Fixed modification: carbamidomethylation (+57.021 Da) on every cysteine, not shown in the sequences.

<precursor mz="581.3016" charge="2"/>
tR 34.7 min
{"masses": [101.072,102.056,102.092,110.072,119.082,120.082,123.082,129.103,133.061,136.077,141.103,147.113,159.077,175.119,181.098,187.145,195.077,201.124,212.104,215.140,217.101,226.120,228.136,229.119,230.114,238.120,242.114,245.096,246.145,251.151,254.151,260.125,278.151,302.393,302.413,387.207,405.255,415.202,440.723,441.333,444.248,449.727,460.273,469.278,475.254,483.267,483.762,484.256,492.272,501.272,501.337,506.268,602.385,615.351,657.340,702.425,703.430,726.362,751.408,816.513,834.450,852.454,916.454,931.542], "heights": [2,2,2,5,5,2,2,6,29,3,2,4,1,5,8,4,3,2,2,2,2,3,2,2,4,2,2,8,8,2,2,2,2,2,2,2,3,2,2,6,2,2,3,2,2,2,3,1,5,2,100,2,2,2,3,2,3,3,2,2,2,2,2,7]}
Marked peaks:
133.06,y1+
246.15,y2+
245.10,b2+
415.20,b4+
657.34,b5+
916.45,b8+
228.14,y2-H2O+
229.12,y2-NH3+
181.10,b2-CH4SO+
238.12,b3-CH4SO+
751.41,b7-CH4SO+
852.45,b8-CH4SO+
449.73,b8-H2O++
506.27,b9-H2O++
217.10,a2+
387.21,a4+
Likeliest peptide: M[Oxidation]PGLK[GG]TGTIN
Probability correct: 75%
Other candidates: MP[Oxidation]GLK[GG]TGTIN (25%)
Measured neutral mass: 1160.589 Da

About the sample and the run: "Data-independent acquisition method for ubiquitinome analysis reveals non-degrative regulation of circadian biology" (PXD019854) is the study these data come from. Sample origin: Homo sapiens. Sample details: strain: U2OS; material: cells; treatment: MG132 (proteasome inhibitor); dose: 10 µM; time: 4 h; medium: DMEM with 10% fetal bovine serum; extract: diGly (K-ε-GG) antibody enrichment; fraction: pool P1. Digested with trypsin. The peptide ions were fragmented by HCD; the mass spectrometer was Q Exactive.